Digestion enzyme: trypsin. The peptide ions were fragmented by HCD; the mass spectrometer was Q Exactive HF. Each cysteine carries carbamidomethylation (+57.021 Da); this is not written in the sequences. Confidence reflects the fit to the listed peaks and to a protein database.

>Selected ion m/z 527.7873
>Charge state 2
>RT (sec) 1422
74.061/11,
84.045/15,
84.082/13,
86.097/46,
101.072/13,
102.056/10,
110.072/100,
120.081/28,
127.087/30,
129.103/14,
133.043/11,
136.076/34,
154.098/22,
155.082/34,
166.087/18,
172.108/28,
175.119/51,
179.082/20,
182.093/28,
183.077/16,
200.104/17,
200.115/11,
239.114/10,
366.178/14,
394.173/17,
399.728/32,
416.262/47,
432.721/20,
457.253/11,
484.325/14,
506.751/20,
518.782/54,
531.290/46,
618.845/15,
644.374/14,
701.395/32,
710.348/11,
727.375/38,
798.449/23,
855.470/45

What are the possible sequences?
QAGPGLDGLAR
Probability: 99%
Other possibilities: none found

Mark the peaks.
Imm-Q-17 (84.045), Imm-L/I (86.097), a1 (101.072), int. GP-28 (127.087), int. GP (155.082), a2 (172.108), y1 (175.119), b2-18 (182.093), b2-17 (183.077), b2 (200.104), b3-18 (239.114), b5-17 (394.173), y8^2+ (399.728), y4 (416.262), prec-18^2+ (518.782), y5 (531.290), y6 (644.374), y7 (701.395), y8 (798.449), y9 (855.470)

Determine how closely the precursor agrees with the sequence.
The theoretical value, m/z 527.7856, yields a relative error of +3.2 ppm.